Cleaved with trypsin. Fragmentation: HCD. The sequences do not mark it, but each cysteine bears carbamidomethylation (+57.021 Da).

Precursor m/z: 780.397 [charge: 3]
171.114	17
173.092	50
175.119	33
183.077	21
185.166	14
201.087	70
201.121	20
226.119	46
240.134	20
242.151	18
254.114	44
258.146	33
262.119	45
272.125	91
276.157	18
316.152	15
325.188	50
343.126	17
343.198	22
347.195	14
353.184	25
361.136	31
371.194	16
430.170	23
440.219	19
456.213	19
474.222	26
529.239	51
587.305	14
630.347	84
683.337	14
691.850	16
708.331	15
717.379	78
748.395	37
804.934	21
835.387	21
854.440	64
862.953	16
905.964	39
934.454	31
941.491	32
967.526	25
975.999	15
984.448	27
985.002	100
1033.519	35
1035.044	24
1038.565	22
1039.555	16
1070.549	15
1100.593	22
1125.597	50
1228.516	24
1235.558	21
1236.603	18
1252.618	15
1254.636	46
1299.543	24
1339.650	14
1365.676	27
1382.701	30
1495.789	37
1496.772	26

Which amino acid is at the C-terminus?
K = lysine.

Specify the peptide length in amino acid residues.
23 residues long.

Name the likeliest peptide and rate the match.
EAAVSASDILQESAIHSPGTVEK
Estimated probability: 0.99
Not ruled out: none found

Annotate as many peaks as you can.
{"171.114": "internal-AV", "173.092": "a2", "183.077": "b2-H2O", "201.087": "b2", "242.151": "internal-LQ", "254.114": "b3-H2O", "258.146": "y2-H2O", "272.125": "b3", "276.157": "y2", "316.152": "internal-SDI", "343.198": "a4", "353.184": "b4-H2O", "361.136": "internal-SASD", "371.194": "b4", "440.219": "b5-H2O", "630.347": "y6", "683.337": "y13-NH3²⁺", "691.850": "y13²⁺", "717.379": "y7", "748.395": "y14²⁺", "804.934": "y15²⁺", "854.440": "y8", "905.964": "y17²⁺", "941.491": "y18²⁺", "967.526": "y9", "975.999": "y19-H2O²⁺", "985.002": "y19²⁺", "1038.565": "y10", "1125.597": "y11", "1254.636": "y12", "1365.676": "y13-NH3", "1382.701": "y13", "1495.789": "y14"}

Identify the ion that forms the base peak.
That peak, m/z 985.002, is y19²⁺: the last 19 residues (SASDILQESAIHSPGTVEK), charge 2+.

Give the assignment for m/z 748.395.
It is y14²⁺ at m/z 748.395: the last 14 residues (LQESAIHSPGTVEK), charge 2+.